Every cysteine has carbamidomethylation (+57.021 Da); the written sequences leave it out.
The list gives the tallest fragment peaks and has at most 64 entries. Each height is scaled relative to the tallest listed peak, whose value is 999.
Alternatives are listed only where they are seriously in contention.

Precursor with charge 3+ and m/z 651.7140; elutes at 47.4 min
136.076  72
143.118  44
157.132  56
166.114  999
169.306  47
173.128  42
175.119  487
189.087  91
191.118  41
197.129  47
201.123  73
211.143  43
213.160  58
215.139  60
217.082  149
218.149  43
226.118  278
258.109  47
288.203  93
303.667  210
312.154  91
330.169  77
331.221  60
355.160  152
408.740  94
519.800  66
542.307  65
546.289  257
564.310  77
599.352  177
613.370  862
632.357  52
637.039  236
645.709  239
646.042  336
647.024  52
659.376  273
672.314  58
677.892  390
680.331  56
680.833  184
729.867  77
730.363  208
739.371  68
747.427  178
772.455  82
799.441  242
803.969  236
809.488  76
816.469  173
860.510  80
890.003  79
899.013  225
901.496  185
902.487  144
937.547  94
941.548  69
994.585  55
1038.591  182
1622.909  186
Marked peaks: 175.119 (y1 +R); 331.221 (y2 +R); 166.114 (y2^2); 816.469 (y7); 408.740 (y7^2); 677.892 (y12^2); 613.370 (y16^3); 217.082 (b2 +DT); 330.169 (b3 +L); 599.352 (b5 +LR); 809.488 (b7 +PL); 937.547 (b8 +Q); 1038.591 (b9 +T); 519.800 (b9^2); 1622.909 (b15); 890.003 (b16^2 +R); 542.307 (y4-17); 799.441 (y7-17); 564.310 (y10-17^2); 803.969 (y14-17^2); 860.510 (y15-17^2); 312.154 (b3-18); 632.357 (b12-18^2); 189.087 (a2); 645.709 (precursor-18^3); 646.042 (precursor-17^3); 173.128 (internal TV-28); 197.129 (internal TL-18); 201.123 (internal TV); 211.143 (internal PL); 213.160 (internal IV); 215.139 (internal TL)
Proposed peptide: DTLLRPLQTVSGIVERR 99%
Modifications: none
Formula: C84H149N27O26
Error: +1.8 ppm
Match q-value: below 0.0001

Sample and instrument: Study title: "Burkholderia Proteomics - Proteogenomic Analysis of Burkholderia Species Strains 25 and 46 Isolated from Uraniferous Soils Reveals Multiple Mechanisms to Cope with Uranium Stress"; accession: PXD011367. The analysed material came from Burkholderia sp. H5.7(2011). Sample conditions: strain: SRS-46; genome: SAMN08567954; material: cells; treatment: uranyl nitrate; dose: 1000 µM uranium; time: 1 day; medium: 4 M medium with 0.04% yeast extract. Digest: trypsin. Data were collected on Q Exactive.